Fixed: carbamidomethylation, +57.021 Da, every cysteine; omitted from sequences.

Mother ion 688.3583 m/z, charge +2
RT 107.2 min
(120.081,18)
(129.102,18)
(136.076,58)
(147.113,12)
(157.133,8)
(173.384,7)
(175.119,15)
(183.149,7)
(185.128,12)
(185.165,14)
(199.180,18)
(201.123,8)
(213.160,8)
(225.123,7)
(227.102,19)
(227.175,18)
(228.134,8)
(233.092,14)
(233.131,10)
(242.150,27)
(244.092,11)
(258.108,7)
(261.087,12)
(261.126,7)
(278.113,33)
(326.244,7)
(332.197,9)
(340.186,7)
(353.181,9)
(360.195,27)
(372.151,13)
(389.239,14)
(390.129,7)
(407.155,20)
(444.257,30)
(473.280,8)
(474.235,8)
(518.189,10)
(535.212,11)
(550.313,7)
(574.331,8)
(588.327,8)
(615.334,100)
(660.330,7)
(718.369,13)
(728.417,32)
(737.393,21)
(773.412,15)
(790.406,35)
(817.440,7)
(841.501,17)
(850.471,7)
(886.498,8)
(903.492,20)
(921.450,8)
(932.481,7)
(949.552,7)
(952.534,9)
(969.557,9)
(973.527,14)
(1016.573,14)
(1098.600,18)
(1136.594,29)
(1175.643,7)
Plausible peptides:
#1 YNEQIIPELEK	almost certain, 99%
Modifications: none
Formula: C62H98N14O21
Error: -0.8 ppm
Explained intensity: 41%
Measured neutral mass: 1374.702 Da
Order not shown by the fragments: Y1-N2, P7-E8, L9-E10
Explained peaks: 147.113 is y1 +K, 389.239 is y3 +LE, 615.334 is y5 +PE, 728.417 is y6 +I, 841.501 is y7 +I, 969.557 is y8 +Q, 1098.600 is y9 +E, 278.113 is b2 +YN, 407.155 is b3 +E, 535.212 is b4 +Q, 129.102 is y1-H2O, 952.534 is y8-NH3, 261.087 is b2-NH3, 390.129 is b3-NH3, 518.189 is b4-NH3, 340.186 is int IPE, 372.151 is int NEQ, 136.076 is immonium Y

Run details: Sample conditions: organism: human gut microbiota; material: fecal microbes (stool). Protein cleavage by trypsin. Fragmentation by HCD; spectra measured on Orbitrap Fusion.